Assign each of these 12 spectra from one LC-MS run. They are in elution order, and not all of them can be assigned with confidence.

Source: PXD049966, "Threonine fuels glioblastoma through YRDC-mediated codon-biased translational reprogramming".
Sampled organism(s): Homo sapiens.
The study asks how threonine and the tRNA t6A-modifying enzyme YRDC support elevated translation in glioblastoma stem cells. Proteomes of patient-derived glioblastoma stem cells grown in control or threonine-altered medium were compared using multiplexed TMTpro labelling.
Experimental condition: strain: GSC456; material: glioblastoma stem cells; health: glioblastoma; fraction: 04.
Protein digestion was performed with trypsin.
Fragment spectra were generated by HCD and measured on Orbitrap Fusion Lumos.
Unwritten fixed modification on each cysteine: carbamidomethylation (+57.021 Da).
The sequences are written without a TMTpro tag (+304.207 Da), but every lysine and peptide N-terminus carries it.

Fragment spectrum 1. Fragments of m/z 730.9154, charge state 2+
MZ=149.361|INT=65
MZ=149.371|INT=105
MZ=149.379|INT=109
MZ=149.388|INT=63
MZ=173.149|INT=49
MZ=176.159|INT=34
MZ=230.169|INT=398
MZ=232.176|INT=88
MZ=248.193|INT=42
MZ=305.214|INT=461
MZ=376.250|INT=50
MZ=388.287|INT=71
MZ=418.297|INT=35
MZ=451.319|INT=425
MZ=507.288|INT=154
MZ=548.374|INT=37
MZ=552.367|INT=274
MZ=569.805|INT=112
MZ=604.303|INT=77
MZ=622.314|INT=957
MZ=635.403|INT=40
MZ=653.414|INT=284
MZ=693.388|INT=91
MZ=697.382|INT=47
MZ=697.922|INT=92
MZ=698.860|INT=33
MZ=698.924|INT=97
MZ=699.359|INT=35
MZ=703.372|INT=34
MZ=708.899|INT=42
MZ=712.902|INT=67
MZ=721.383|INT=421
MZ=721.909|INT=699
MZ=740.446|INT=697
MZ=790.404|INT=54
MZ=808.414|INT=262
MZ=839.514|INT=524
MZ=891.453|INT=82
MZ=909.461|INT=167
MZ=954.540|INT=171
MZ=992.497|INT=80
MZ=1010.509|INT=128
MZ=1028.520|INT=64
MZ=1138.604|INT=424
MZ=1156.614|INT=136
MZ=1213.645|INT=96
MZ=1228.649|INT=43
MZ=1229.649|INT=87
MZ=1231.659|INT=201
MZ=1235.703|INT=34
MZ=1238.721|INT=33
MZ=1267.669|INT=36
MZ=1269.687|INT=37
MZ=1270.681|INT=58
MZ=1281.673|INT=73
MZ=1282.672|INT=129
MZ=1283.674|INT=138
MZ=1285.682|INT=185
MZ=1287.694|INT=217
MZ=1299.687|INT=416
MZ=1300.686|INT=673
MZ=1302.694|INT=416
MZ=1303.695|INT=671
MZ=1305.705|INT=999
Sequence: W(ox)DVSTTK (90%)
Peaks accounted for:
451.319: y1
552.367: y2
653.414: y3
740.446: y4
839.514: y5
954.540: y6
507.288: b1
622.314: b2
721.383: b3
808.414: b4
909.461: b5
1010.509: b6
635.403: y3-H2O
604.303: b2-H2O
703.372: b3-H2O
790.404: b4-H2O
891.453: b5-H2O
992.497: b6-H2O
693.388: a3
721.909: precursor-H2O++
305.214: intact tag

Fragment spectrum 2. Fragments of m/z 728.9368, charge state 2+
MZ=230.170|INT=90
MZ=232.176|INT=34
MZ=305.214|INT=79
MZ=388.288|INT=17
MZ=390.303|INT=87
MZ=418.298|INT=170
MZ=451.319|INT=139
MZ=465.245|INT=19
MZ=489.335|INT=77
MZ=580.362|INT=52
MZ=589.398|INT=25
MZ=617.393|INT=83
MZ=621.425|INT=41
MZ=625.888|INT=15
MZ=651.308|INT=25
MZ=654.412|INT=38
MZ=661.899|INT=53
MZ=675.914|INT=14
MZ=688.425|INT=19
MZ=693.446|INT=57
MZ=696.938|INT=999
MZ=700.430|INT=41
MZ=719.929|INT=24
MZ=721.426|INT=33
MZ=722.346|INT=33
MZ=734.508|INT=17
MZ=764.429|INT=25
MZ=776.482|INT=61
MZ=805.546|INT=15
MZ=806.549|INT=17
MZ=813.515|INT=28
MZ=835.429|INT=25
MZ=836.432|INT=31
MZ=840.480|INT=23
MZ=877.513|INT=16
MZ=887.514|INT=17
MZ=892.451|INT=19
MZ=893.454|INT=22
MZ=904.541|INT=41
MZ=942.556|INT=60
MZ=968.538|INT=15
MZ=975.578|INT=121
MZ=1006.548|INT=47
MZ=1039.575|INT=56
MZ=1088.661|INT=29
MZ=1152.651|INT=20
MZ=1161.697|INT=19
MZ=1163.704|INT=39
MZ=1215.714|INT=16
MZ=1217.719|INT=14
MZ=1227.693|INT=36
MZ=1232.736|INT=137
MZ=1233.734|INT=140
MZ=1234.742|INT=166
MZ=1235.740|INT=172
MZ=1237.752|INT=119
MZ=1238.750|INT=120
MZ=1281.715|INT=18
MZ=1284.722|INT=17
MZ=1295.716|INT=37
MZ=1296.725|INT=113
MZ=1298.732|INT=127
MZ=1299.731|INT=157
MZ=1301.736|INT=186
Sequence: IAQM(ox)LEK (85%) or LAQM(ox)IEK (15%)
These differ only by I and L, which have the same mass.
Peaks accounted for, taking the likeliest candidate:
451.319: y1
580.362: y2
693.446: y3
840.480: y4
968.538: y5
1039.575: y6
418.298: b1
489.335: b2
617.393: b3
764.429: b4
877.513: b5
1006.548: b6
776.482: y4-CH4SO
904.541: y5-CH4SO
975.578: y6-CH4SO
700.430: b4-CH4SO
813.515: b5-CH4SO
942.556: b6-CH4SO
390.303: a1
589.398: a3
696.938: precursor-CH4SO++
719.929: precursor-H2O++
305.214: intact tag

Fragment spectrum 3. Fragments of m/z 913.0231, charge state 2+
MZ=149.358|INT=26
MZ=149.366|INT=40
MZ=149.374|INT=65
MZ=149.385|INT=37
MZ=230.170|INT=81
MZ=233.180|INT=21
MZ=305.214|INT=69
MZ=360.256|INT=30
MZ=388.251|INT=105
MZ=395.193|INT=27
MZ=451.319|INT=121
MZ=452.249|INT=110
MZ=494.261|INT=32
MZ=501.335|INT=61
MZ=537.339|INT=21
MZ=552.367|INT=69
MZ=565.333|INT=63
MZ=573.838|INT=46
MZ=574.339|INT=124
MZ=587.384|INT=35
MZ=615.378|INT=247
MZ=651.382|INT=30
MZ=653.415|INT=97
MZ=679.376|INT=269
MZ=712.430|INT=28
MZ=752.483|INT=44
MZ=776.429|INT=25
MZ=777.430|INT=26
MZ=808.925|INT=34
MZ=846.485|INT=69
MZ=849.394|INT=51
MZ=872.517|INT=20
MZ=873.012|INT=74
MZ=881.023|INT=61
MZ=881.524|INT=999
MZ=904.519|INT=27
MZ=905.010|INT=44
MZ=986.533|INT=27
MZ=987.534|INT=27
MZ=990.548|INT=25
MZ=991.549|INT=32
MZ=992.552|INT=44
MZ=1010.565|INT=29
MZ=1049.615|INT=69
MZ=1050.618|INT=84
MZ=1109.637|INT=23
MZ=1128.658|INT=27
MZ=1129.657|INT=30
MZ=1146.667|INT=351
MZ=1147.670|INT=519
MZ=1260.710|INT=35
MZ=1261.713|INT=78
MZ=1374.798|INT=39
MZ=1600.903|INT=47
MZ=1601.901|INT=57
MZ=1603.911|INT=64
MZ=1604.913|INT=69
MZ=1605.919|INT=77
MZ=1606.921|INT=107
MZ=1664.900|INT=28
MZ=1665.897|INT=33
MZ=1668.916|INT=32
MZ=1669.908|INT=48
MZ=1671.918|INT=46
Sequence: M(ox)LNPPAEVTTK (99%)
Peaks accounted for:
451.319: y1
552.367: y2
653.415: y3
752.483: y4
881.524: y5
1049.615: y7
1146.667: y8
573.838: y8++
1260.710: y9
452.249: b1
565.333: b2
679.376: b3
776.429: b4
1128.658: y8-H2O
501.335: b2-CH4SO
615.378: b3-CH4SO
712.430: b4-CH4SO
537.339: a2
651.382: a3
881.023: precursor-CH4SO++
395.193: int PPAE
494.261: int PPAEV
305.214: intact tag
1050.618: y7 13C
1129.657: y8-H2O 13C

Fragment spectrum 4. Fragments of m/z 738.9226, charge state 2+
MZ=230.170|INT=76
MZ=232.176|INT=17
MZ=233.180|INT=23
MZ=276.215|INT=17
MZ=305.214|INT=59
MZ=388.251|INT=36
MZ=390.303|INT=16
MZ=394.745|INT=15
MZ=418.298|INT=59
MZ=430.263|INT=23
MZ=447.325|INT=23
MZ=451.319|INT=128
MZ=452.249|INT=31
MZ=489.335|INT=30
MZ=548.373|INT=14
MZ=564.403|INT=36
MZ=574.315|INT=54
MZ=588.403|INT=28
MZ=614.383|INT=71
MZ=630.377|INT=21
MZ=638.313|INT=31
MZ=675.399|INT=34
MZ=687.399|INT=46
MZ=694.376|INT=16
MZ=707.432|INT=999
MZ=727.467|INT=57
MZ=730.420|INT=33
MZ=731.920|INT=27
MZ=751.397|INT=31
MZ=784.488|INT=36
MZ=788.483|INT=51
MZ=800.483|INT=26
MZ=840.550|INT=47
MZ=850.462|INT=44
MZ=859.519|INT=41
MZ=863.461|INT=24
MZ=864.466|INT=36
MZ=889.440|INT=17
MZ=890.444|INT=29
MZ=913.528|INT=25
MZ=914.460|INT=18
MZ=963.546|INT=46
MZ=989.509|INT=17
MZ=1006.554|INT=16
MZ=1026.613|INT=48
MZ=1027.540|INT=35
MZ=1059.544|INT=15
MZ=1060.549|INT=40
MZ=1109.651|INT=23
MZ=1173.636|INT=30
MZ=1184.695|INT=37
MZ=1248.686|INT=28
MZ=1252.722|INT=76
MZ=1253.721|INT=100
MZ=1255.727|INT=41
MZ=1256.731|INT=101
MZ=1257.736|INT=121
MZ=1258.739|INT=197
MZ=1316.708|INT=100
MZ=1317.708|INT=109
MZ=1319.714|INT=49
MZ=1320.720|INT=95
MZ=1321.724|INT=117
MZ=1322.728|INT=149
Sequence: LAVCDYK (40%)
Peaks accounted for:
451.319: y1
614.383: y2
889.440: y4
1059.544: y6
418.298: b1
489.335: b2
588.403: b3
863.461: b5
390.303: a1
305.214: intact tag

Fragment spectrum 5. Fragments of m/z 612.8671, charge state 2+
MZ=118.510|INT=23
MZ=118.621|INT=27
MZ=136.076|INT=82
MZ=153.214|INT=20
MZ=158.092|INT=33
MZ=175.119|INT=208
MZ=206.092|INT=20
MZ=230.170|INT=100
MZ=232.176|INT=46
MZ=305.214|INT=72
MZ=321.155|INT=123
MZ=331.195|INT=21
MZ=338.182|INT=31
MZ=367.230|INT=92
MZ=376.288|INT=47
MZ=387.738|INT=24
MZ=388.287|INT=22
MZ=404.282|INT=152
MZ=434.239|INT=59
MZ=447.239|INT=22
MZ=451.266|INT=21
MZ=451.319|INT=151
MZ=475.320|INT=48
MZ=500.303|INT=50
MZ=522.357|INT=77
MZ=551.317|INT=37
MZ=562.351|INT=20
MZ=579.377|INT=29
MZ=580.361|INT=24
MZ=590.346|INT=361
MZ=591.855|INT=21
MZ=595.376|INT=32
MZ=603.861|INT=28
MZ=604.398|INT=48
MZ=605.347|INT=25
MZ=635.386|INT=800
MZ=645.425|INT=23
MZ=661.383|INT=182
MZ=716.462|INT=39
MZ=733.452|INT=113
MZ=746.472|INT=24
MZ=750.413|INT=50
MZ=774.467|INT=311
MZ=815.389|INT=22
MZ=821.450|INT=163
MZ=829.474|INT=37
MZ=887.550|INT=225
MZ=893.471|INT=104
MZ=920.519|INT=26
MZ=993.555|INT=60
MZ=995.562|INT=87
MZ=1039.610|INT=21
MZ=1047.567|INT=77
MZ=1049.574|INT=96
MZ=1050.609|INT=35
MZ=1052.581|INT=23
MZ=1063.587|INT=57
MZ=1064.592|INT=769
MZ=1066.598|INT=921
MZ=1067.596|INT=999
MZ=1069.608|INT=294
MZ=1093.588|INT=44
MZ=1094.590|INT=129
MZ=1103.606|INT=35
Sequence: VADALLYR (99%)
Peaks accounted for:
175.119: y1
338.182: y2
451.266: y3
635.386: y5
750.413: y6
821.450: y7
404.282: b1
475.320: b2
590.346: b3
661.383: b4
774.467: b5
887.550: b6
1050.609: b7
158.092: y1-NH3
321.155: y2-NH3
434.239: y3-NH3
376.288: a1
562.351: a3
746.472: a5
603.861: precursor-H2O++
136.076: Imm-Y
305.214: intact tag

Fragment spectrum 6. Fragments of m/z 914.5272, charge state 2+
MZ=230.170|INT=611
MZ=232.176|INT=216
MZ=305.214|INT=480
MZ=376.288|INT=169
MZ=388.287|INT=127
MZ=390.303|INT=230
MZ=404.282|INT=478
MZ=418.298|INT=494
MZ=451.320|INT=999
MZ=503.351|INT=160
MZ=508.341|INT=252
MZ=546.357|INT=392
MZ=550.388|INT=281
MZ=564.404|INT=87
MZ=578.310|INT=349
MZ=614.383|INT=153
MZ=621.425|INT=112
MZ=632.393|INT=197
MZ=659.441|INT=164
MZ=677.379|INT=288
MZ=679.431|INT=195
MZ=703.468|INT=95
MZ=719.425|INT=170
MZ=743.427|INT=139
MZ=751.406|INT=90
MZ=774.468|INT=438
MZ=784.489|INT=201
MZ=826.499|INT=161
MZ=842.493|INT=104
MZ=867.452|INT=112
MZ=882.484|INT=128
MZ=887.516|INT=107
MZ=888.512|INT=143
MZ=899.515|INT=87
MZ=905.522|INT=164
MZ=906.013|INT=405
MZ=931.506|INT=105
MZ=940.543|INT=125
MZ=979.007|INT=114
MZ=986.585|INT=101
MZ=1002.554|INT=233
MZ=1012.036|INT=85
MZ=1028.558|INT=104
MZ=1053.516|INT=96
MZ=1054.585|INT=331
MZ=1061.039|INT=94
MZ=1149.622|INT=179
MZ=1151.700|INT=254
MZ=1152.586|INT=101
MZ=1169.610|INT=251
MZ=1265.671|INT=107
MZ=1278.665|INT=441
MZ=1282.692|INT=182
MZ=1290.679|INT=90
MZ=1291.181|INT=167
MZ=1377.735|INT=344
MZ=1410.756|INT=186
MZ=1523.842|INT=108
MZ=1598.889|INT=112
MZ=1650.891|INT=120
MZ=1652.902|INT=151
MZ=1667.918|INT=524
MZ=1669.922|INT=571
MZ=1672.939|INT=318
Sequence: LQLDNNFEVK (99%)
Peaks accounted for:
451.320: y1
550.388: y2
679.431: y3
826.499: y4
940.543: y5
1054.585: y6
1169.610: y7
1282.692: y8
1410.756: y9
418.298: b1
546.357: b2
659.441: b3
774.468: b4
888.512: b5
1002.554: b6
1149.622: b7
1278.665: b8
1377.735: b9
1152.586: y7-NH3
1265.671: y8-NH3
390.303: a1
905.522: precursor-H2O++
906.013: precursor-NH3++
305.214: intact tag

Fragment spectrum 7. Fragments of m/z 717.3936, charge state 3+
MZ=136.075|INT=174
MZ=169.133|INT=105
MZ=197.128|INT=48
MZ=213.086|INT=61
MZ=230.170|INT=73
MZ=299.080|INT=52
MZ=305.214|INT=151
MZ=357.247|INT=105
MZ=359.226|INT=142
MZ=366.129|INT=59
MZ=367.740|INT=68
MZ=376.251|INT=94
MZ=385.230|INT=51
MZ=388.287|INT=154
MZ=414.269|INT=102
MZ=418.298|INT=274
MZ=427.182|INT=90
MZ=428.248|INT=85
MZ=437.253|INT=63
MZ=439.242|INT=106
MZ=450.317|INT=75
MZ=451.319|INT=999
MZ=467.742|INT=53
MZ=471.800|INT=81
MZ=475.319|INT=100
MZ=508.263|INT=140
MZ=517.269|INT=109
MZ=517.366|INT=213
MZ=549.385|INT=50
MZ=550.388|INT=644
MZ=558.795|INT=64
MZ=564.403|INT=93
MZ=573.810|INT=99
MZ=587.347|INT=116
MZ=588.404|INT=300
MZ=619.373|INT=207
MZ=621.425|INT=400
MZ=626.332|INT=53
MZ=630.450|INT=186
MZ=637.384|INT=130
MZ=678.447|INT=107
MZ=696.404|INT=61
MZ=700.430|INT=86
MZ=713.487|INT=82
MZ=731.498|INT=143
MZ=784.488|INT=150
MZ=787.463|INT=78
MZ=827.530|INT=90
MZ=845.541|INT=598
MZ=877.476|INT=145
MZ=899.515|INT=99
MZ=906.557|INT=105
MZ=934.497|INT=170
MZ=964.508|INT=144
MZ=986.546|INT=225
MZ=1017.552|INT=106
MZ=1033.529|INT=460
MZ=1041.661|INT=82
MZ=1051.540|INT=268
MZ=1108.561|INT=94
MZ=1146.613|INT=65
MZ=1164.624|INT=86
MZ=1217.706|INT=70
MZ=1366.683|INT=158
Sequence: IGIECSSISDYAVK (99%)
Peaks accounted for:
451.319: y1
550.388: y2
621.425: y3
784.488: y4
899.515: y5
986.546: y6
418.298: b1
475.319: b2
588.404: b3
877.476: b5
964.508: b6
1051.540: b7
1164.624: b8
1366.683: b10
1033.529: b7-H2O
1146.613: b8-H2O
366.129: int SDY
136.075: Imm-Y
305.214: intact tag

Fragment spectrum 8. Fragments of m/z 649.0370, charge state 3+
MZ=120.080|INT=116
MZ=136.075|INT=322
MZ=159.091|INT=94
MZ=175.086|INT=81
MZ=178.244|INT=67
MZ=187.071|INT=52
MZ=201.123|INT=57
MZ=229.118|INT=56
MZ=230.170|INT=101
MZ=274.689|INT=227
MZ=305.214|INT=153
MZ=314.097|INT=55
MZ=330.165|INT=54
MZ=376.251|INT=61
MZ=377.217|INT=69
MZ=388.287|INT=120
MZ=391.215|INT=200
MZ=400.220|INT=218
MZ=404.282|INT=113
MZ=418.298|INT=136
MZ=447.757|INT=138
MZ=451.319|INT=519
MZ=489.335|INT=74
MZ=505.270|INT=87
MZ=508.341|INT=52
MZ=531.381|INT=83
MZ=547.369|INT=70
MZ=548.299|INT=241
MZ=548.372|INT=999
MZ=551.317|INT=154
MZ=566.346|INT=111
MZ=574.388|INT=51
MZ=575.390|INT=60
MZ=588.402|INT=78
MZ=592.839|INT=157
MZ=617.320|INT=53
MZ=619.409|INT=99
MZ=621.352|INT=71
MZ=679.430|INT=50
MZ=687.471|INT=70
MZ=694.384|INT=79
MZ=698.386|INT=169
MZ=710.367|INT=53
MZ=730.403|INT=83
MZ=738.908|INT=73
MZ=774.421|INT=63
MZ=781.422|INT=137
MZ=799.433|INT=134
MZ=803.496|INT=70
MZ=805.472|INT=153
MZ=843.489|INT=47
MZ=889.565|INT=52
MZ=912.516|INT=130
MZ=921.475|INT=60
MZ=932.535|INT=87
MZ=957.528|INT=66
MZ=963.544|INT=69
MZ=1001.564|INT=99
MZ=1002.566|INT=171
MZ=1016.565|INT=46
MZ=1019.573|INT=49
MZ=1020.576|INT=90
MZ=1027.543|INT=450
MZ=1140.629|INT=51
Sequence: VM(ox)FTIDIGEAPK (99%)
Peaks accounted for:
451.319: y1
548.372: y2
274.689: y2++
619.409: y3
805.472: y5
404.282: b1
551.317: b2
698.386: b3
799.433: b4
912.516: b5
1027.543: b6
1140.629: b7
1016.565: y7-NH3
781.422: b4-H2O
963.544: b6-CH4SO
187.071: int GE
201.123: int ID-CO
229.118: int ID
330.165: int TID
120.080: Imm-F
305.214: intact tag

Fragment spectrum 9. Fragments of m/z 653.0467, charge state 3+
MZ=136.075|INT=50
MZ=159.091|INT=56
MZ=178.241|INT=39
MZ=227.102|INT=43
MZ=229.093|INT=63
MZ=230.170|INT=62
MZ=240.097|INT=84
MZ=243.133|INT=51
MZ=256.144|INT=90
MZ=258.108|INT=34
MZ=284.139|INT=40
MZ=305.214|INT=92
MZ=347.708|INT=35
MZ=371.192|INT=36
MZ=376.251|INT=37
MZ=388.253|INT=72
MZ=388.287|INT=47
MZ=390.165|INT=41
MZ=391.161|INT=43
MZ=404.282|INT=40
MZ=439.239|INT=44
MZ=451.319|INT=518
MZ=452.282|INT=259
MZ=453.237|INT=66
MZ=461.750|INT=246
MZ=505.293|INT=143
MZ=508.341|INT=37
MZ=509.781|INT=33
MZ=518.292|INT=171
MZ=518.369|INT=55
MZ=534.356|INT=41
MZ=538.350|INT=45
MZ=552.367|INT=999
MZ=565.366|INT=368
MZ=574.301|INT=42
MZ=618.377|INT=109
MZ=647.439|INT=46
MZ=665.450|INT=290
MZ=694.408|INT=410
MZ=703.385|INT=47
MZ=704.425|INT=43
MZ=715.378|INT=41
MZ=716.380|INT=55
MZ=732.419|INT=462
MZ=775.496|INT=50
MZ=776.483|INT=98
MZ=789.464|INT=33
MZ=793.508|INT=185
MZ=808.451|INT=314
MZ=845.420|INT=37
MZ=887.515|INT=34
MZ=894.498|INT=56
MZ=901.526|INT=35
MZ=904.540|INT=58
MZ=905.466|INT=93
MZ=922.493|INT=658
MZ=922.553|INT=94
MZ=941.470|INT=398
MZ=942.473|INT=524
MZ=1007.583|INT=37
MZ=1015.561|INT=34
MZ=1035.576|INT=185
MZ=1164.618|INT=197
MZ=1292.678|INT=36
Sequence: FLENNLEQLTK (99%)
Peaks accounted for:
451.319: y1
552.367: y2
665.450: y3
793.508: y4
922.553: y5
452.282: b1
565.366: b2
694.408: b3
808.451: b4
922.493: b5
1035.576: b6
1164.618: b7
1292.678: b8
534.356: y2-H2O
647.439: y3-H2O
775.496: y4-H2O
776.483: y4-NH3
388.253: y4-H2O++
904.540: y5-H2O
905.466: b5-NH3
894.498: a5
1007.583: a6
229.093: int NN
240.097: int EQ-H2O
243.133: int LE
258.108: int EQ
371.192: int LEQ
305.214: intact tag

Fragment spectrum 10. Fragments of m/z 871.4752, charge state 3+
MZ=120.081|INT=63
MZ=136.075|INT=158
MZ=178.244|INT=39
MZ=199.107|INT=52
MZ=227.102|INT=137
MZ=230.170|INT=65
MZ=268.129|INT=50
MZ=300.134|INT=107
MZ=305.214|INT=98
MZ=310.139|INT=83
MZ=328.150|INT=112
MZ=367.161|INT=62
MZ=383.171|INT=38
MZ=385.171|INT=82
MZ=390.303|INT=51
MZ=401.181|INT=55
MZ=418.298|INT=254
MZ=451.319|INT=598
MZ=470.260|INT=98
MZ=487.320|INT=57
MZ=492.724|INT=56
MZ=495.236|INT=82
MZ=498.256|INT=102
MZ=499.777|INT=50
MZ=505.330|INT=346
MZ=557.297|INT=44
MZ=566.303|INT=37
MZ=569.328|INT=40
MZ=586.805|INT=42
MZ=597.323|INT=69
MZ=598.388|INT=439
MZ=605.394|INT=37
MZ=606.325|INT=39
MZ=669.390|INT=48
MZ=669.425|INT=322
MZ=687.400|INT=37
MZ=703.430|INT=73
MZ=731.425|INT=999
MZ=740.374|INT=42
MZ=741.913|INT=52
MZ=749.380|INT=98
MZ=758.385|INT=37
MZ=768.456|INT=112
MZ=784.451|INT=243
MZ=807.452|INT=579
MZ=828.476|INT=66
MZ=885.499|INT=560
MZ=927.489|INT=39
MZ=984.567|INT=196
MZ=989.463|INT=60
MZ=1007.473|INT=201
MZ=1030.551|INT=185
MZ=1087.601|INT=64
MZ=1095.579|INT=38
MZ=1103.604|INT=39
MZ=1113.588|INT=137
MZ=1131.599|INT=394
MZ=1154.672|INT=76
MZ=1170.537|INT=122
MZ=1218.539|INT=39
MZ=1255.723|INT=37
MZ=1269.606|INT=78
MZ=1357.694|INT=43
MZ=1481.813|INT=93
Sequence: LSPEPW(ox)TPETGLVTDAFK (75%)
Peaks accounted for:
451.319: y1
598.388: y2
669.425: y3
784.451: y4
885.499: y5
984.567: y6
1154.672: y8
1255.723: y9
1481.813: y11
418.298: b1
505.330: b2
731.425: b4
828.476: b5
1030.551: b6
1131.599: b7
1357.694: b9
569.328: y8-NH3++
487.320: b2-H2O
1113.588: b7-H2O
390.303: a1
703.430: a4
1103.604: a7
199.107: int TP
227.102: int PE
300.134: int PW(ox)
310.139: int TPE-H2O
328.150: int TPE
383.171: int PW(ox)T-H2O
385.171: int PETG
401.181: int PW(ox)T
498.256: int PETGL
597.323: int PETGLV
120.081: Imm-F
305.214: intact tag

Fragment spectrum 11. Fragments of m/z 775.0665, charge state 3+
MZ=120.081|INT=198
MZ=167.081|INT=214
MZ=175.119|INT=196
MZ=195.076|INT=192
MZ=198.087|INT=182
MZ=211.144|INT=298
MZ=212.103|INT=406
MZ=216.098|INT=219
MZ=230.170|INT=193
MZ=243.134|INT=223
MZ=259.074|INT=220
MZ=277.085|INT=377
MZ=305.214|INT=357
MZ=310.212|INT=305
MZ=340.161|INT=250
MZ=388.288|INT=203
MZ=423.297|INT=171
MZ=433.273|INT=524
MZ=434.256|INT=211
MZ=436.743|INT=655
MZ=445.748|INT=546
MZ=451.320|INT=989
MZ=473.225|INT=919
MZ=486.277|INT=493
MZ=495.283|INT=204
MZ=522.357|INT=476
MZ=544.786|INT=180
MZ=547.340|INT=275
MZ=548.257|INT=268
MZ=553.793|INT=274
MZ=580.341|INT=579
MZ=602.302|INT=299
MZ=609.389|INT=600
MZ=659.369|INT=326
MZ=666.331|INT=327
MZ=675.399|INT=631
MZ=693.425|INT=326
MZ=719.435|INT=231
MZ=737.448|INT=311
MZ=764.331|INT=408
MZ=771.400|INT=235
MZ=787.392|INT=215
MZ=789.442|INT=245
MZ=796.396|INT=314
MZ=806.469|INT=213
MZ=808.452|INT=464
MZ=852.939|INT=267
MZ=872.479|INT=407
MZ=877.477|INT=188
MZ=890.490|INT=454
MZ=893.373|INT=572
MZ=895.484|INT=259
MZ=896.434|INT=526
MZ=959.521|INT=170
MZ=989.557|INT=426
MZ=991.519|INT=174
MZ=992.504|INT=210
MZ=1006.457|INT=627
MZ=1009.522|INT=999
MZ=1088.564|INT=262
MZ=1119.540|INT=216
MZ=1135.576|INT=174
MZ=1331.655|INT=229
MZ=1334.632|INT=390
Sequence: ELQNTVSQLLESEGW(ox)NR (70%)
Peaks accounted for:
175.119: y1
548.257: y4
764.331: y6
893.373: y7
1006.457: y8
1119.540: y9
1334.632: y11
434.256: b1
547.340: b2
675.399: b3
789.442: b4
890.490: b5
989.557: b6
473.225: y3-H2O
872.479: b5-H2O
305.214: intact tag

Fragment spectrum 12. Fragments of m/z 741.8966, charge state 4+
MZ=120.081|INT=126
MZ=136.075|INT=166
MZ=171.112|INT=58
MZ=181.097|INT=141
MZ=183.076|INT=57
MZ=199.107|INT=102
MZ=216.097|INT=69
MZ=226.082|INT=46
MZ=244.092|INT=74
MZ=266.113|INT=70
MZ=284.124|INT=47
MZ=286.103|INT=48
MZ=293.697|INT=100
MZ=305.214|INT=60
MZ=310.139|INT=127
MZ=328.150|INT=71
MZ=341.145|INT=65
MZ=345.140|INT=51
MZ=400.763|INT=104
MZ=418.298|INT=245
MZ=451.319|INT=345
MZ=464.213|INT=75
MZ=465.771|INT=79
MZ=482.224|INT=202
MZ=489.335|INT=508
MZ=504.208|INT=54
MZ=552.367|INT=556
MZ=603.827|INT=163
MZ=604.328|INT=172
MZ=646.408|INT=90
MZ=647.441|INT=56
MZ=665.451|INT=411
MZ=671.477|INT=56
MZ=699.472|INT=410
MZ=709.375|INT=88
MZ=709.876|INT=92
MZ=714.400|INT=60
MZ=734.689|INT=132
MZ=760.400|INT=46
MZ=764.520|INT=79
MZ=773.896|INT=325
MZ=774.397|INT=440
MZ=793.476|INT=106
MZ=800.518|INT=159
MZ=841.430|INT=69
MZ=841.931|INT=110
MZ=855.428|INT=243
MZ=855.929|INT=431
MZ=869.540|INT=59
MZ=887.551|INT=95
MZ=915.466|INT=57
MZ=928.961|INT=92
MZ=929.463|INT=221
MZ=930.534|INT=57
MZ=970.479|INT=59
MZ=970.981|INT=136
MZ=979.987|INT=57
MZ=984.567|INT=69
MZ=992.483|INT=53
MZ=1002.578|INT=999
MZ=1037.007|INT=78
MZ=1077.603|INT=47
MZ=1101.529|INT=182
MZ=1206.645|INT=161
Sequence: VLEFHFEPNEYFTNEVLTK (98%)
Peaks accounted for:
451.319: y1
552.367: y2
665.451: y3
764.520: y4
646.408: b3
793.476: b4
930.534: b5
465.771: b5++
1077.603: b6
1206.645: b7
603.827: b7++
709.375: b9++
773.896: b10++
855.428: b11++
928.961: b12++
647.441: y3-H2O
970.479: b13-H2O++
970.981: b13-NH3++
341.145: int EPN
345.140: int TNE
504.208: int PNEY
120.081: Imm-F
136.075: Imm-Y
305.214: intact tag
604.328: b7++ 13C
709.876: b9++ 13C
774.397: b10++ 13C
855.929: b11++ 13C